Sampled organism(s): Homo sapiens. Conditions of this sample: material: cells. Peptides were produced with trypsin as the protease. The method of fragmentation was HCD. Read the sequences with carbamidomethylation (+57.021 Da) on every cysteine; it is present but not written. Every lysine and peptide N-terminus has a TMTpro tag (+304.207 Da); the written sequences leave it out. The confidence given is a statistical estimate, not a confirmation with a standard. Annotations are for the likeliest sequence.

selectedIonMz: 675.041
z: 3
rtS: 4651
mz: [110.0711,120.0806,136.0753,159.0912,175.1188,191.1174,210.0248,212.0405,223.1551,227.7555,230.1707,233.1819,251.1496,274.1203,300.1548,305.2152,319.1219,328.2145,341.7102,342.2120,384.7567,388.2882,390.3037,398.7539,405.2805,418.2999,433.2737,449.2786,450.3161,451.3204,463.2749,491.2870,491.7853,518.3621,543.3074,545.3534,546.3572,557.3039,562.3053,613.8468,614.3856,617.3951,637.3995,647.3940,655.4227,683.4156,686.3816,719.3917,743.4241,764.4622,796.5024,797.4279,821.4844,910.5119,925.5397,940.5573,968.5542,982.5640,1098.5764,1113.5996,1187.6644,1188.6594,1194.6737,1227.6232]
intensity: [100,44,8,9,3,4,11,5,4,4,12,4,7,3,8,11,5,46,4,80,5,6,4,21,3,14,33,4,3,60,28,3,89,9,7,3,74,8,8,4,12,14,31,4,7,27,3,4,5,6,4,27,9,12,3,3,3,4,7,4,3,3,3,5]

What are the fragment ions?
y1	451.32
y2	637.40
y3	797.43
y4	910.51
y6	1098.58
y7	1227.62
b1	433.27
b2	546.36
b3	683.42
b3++	342.21
b4	796.50
b4++	398.75
b5	925.54
b5++	463.27
b6	982.56
b6++	491.79
b7	1113.60
b7++	557.30
b8++	613.85
a1	405.28
a2	518.36
a3	655.42
int LH-CO	223.16
int LH	251.15
int LC	274.12
int LEG	300.15
H immonium	110.07
W immonium	159.09
intact tag	305.22

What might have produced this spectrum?
  QLHLEGMLCWK | 0.99

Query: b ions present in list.
b1, b2, b3, b4, b5, b6, b7 and b8.